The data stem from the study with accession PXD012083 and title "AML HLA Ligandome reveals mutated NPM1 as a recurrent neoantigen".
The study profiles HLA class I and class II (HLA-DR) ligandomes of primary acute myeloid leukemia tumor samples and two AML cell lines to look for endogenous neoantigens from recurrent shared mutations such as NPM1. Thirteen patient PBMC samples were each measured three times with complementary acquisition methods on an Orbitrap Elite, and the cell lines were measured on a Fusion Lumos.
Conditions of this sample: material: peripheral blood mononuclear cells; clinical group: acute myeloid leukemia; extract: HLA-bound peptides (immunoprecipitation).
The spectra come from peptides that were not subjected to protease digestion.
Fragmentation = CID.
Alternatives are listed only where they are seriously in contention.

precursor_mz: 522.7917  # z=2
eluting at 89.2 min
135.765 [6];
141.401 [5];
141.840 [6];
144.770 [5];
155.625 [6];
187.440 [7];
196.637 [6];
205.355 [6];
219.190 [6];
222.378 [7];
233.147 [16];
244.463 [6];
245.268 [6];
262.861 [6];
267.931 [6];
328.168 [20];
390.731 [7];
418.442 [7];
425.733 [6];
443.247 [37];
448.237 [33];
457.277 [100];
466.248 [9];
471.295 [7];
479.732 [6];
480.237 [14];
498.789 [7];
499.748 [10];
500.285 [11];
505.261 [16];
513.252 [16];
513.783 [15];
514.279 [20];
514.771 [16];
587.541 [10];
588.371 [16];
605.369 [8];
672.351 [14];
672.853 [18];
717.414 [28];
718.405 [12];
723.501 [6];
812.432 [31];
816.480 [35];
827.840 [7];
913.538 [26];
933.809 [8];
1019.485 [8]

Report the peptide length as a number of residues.
A total of 9 residues.

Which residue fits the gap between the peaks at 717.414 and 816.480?
With a residue mass of 99.068, valine (V) matches the gap of 99.066.

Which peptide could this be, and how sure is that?
* MPVEKNITL [0.99]

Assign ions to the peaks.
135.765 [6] [?];
141.401 [5] [?];
141.840 [6] [?];
144.770 [5] [?];
155.625 [6] [?];
187.440 [7] [?];
196.637 [6] [?];
205.355 [6] [?];
219.190 [6] [?];
222.378 [7] [?];
233.147 [16] [y2];
244.463 [6] [?];
245.268 [6] [?];
262.861 [6] [?];
267.931 [6] [?];
328.168 [20] [b3];
390.731 [7] [?];
418.442 [7] [?];
425.733 [6] [?];
443.247 [37] [y4-NH3];
448.237 [33] [b8-H2O++];
457.277 [100] [internal KNIT];
466.248 [9] [?];
471.295 [7] [?];
479.732 [6] [?];
480.237 [14] [?];
498.789 [7] [?];
499.748 [10] [?];
500.285 [11] [?];
505.261 [16] [?];
513.252 [16] [?];
513.783 [15] [precursor-H2O++];
514.279 [20] [precursor-NH3++];
514.771 [16] [?];
587.541 [10] [?];
588.371 [16] [y5];
605.369 [8] [?];
672.351 [14] [?];
672.853 [18] [?];
717.414 [28] [y6];
718.405 [12] [?];
723.501 [6] [?];
812.432 [31] [b7];
816.480 [35] [y7];
827.840 [7] [?];
913.538 [26] [y8];
933.809 [8] [?];
1019.485 [8] [?]

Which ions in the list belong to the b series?
b3 and b7.